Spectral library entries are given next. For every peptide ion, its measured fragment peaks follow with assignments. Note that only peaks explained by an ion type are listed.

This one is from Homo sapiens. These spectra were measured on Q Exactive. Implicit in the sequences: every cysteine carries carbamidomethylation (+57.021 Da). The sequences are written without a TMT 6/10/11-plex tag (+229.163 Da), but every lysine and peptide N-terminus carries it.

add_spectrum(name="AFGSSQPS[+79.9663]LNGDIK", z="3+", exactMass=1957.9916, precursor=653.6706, data=[(101.071, 100, "Q immonium"), (120.081, 237, "F immonium"), (172.072, 45, "int(NG)"), (226.119, 47, "int(QP)"), (230.171, 515, "cleaved tag"), (265.058, 42, "int(PS[+79.9663])"), (273.213, 46, "a1"), (294.181, 46, "y3-NH3^2+"), (301.208, 136, "b1"), (376.276, 1000, "y1"), (448.277, 85, "b2"), (489.360, 407, "y2"), (505.296, 103, "b3"), (564.335, 40, "a4"), (574.320, 75, "b4-H2O"), (592.331, 160, "b4"), (604.389, 74, "y3"), (651.364, 46, "a5"), (661.350, 65, "b5-H2O"), (661.409, 161, "y4"), (679.362, 129, "b5"), (775.452, 102, "y5"), (779.426, 108, "a6"), (789.411, 89, "b6-H2O"), (807.420, 264, "b6")])
Probability correct: 99%